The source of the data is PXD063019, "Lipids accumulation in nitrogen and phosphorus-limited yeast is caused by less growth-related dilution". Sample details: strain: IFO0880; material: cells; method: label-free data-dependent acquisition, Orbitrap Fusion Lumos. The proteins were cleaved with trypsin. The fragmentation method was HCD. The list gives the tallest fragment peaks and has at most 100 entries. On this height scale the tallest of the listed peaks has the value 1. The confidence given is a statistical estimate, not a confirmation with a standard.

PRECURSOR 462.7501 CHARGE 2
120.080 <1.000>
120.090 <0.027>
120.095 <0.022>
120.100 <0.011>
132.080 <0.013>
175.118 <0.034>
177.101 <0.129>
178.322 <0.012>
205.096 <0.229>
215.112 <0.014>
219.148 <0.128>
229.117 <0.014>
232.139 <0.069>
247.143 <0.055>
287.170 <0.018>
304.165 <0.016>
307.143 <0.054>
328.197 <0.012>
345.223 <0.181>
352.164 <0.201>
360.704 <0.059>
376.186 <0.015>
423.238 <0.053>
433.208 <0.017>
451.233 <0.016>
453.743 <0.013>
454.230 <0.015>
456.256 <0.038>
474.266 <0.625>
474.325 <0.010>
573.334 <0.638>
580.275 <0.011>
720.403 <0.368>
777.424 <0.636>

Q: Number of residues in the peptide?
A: Residue count: 8.

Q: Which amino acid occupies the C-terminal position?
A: Arginine (R).

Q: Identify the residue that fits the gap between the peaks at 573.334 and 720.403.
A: That is a gap of 147.069, so it matches phenylalanine (F) (residue mass 147.068).

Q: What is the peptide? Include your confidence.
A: FGFVEIGR
Confidence: almost certain, 99%

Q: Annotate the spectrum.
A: 175.118 -> y1, 232.139 -> y2, 345.223 -> y3, 474.266 -> y4, 573.334 -> y5, 287.170 -> y5++, 720.403 -> y6, 360.704 -> y6++, 777.424 -> y7, 205.096 -> b2, 352.164 -> b3, 451.233 -> b4, 580.275 -> b5, 215.112 -> y2-NH3, 328.197 -> y3-NH3, 456.256 -> y4-H2O, 177.101 -> a2, 423.238 -> a4, 453.743 -> p-H2O++, 219.148 -> internal FV-CO, 229.117 -> internal VE, 247.143 -> internal FV, 304.165 -> internal GFV, 376.186 -> internal FVE, 433.208 -> internal GFVE, 120.080 -> immonium F

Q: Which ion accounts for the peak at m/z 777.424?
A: That's y7 at m/z 777.424, in other words the last 7 residues (GFVEIGR), charge 1+.

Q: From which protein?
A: RHTO0S01e14730g1_1 (RHTO0S_01e14730g, A0A061AN10, Rhodotorula toruloides), residues 207 to 214 (other genes whose proteins hold it: 1).

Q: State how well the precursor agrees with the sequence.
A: Theory gives m/z 462.7505; the error is then -0.9 ppm.

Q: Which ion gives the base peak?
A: At m/z 120.080 the ion is immonium F, which denotes the immonium ion of phenylalanine.